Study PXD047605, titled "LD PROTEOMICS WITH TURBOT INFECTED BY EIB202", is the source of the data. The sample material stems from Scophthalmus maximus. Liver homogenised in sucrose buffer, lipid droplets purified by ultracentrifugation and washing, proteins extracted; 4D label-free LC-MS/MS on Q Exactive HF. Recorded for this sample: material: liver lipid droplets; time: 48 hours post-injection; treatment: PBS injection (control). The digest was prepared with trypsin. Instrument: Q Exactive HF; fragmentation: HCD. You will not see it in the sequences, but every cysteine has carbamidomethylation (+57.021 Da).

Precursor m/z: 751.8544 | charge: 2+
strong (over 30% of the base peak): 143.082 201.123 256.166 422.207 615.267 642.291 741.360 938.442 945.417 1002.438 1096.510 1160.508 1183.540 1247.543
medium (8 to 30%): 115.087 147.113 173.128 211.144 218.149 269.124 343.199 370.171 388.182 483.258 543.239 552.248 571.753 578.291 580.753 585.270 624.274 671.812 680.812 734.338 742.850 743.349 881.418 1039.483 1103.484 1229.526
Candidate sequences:
* AALSGTGGM[Oxidation]VGYGM[Oxidation]AK (confidence 99%)
PTMs: oxidation on M9 and oxidation on M14 | Chemical formula: C62H103N17O22S2 | Error: +2.5 ppm | Intensity explained: 93% | Backbone bonds with an ion: 12 of 15 | Neutral mass: 1501.694 Da
Fragment assignments:
m/z 115.09: a2
m/z 143.08: b2
m/z 147.11: y1
m/z 201.12: y2-NH3
m/z 218.15: y2
m/z 256.17: b3
m/z 343.20: b4
m/z 422.21: y4
m/z 483.26: b6-H2O
m/z 543.24: y11-H2O²⁺
m/z 552.25: y11²⁺
m/z 571.75: y12-H2O²⁺
m/z 578.29: y6-CH4SO
m/z 580.75: y12²⁺
m/z 585.27: y5
m/z 615.27: y13-H2O²⁺
m/z 624.27: y13²⁺
m/z 642.29: y6
m/z 671.81: y14-H2O²⁺
m/z 680.81: y14²⁺
m/z 741.36: y7
m/z 742.85: p-H2O²⁺
m/z 743.35: p-H2O²⁺ M+1
m/z 881.42: y9-CH4SO
m/z 938.44: y10-CH4SO
m/z 945.42: y9
m/z 1002.44: y10
m/z 1039.48: y11-CH4SO
m/z 1096.51: y12-CH4SO
m/z 1103.48: y11
m/z 1160.51: y12
m/z 1183.54: y13-CH4SO
m/z 1229.53: y13-H2O
m/z 1247.54: y13